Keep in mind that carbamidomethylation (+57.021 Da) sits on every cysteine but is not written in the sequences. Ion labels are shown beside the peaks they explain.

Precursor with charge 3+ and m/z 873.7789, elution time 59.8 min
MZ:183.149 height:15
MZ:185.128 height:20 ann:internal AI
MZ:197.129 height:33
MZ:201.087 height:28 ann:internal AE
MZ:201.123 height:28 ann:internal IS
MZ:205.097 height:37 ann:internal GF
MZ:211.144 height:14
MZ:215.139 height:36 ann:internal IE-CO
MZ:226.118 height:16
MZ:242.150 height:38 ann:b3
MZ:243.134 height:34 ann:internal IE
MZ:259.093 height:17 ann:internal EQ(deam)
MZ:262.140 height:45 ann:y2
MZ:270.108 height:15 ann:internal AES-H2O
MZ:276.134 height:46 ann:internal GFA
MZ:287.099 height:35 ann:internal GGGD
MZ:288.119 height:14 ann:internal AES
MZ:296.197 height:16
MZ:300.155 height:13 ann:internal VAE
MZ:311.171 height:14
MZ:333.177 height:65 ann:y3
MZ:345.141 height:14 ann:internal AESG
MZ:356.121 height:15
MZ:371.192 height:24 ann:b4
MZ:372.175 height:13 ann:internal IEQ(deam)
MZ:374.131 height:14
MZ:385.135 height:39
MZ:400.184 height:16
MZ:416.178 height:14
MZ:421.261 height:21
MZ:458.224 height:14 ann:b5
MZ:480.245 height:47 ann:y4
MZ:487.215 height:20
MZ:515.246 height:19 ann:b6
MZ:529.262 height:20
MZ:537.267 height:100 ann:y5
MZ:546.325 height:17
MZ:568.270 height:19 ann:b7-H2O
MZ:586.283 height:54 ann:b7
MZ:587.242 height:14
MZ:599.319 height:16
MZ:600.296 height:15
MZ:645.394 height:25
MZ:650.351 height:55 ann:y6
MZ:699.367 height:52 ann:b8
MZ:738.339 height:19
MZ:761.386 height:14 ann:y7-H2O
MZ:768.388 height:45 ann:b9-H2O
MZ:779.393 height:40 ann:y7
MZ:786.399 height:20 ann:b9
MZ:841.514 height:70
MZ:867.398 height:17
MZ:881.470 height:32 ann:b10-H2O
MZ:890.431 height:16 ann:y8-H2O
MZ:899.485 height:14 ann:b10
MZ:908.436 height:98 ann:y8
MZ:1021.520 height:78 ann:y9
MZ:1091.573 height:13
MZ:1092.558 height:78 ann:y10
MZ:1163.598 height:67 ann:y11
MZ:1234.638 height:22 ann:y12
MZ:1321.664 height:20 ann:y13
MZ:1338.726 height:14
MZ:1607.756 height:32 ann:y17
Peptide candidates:
* AVAESGAISIIGGGDSAAAIEQ(deam)LGFADK (0.99)
PTMs: deamidation on Q22
Theoretical neutral mass: 2618.3075 Da
Backbone bonds with an ion: 21 of 27
Protein match: Phosphoglycerate kinase (pgk, A3DBQ0)
Organism: Acetivibrio thermocellus
Measured neutral mass: 2618.315 Da

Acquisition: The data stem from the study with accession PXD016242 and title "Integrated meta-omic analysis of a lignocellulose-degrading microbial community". Sample details: organism: SEM1b microbial consortium (Ruminiclostridium thermocellum, Coprothermobacter proteolyticus, Methanothermobacter thermautotrophicus and others); material: cells from culture; medium: spruce cellulose medium; time: 23 h. Proteolysis was carried out with trypsin. Fragmentation by HCD; spectra measured on Q Exactive.